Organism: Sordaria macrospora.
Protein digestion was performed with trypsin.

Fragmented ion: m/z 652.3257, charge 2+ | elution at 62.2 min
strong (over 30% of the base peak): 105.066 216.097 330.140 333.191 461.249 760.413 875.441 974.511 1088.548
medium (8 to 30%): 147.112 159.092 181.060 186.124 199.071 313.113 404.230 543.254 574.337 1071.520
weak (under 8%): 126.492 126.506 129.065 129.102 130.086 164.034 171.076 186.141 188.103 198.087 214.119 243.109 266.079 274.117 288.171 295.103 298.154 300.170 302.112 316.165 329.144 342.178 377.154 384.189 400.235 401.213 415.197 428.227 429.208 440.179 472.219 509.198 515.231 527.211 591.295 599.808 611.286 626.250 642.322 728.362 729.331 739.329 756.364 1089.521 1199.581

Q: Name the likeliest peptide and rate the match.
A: SQNVDWLGAWK
Confidence in the match: 99%

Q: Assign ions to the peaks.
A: y1 = 147.112; y2 = 333.191; y3 = 404.230; y4 = 461.249; y5 = 574.337; y6 = 760.413; y7 = 875.441; y8 = 974.511; y9 = 1088.548; b2 = 216.097; b3 = 330.140; b4 = 429.208; y1-H2O = 129.102; y1-NH3 = 130.086; y2-NH3 = 316.165; y9-NH3 = 1071.520; y10-NH3 = 1199.581; y10-H2O++ = 599.808; b2-H2O = 198.087; b2-NH3 = 199.071; b3-NH3 = 313.113; b5-NH3 = 527.211; a2 = 188.103; a4 = 401.213; internal GA = 129.065; internal NV-CO = 186.124; internal NV = 214.119; internal QN = 243.109; internal DW-CO = 274.117; internal WL = 300.170; internal DW = 302.112; internal NVD = 329.144; internal QNV = 342.178; internal DWL = 415.197; internal WLGA = 428.227; internal DWLG = 472.219; Imm-W = 159.092